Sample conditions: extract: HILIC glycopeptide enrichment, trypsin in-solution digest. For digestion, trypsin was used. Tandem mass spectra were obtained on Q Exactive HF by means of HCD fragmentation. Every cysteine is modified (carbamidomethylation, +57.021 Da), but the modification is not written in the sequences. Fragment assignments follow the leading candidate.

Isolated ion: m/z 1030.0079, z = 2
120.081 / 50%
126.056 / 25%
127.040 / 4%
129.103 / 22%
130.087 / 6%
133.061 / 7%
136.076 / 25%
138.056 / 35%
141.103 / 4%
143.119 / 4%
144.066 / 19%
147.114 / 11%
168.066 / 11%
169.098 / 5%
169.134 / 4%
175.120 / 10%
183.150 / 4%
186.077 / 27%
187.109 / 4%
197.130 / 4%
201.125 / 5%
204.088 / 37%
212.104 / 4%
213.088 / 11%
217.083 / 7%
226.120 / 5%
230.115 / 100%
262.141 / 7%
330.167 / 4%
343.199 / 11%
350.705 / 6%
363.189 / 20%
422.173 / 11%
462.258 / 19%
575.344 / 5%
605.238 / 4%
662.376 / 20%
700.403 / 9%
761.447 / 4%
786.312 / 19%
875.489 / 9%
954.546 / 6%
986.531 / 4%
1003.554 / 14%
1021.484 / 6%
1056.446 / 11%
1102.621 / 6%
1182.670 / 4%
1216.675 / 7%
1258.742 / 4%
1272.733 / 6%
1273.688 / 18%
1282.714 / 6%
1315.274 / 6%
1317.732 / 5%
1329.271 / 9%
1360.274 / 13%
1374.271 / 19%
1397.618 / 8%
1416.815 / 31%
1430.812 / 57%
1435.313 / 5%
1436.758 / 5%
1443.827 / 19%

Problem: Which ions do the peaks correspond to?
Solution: immonium F at 120.081, y1-H2O at 129.103, y1-NH3 at 130.087, immonium Y at 136.076, y1 at 147.114, y2 at 262.141, y3 at 363.189, b3 at 422.173, y4 at 462.258, y5 at 575.344, b5-H2O at 605.238, y6 at 662.376, y7 at 761.447, b6 at 786.312, y8 at 875.489, y9-NH3 at 986.531, y9 at 1003.554, prec-NH3^2+ at 1021.484, b9 at 1056.446, y10 at 1102.621, y11 at 1216.675, y12 at 1273.688, b12 at 1397.618, y13 at 1436.758

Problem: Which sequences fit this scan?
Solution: [-17.0265]-QYFSNYGNVQNVSIVTDK [0.99]

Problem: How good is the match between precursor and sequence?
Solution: The computed m/z is 1029.9920; the error is therefore +15.4 ppm.

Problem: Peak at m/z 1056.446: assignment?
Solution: It is b9 at m/z 1056.446: the first 9 residues (QYFSNYGNV), charge 1+.

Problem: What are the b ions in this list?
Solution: b3, b6, b9 and b12.

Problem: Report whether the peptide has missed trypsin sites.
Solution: Missed cleavages: none.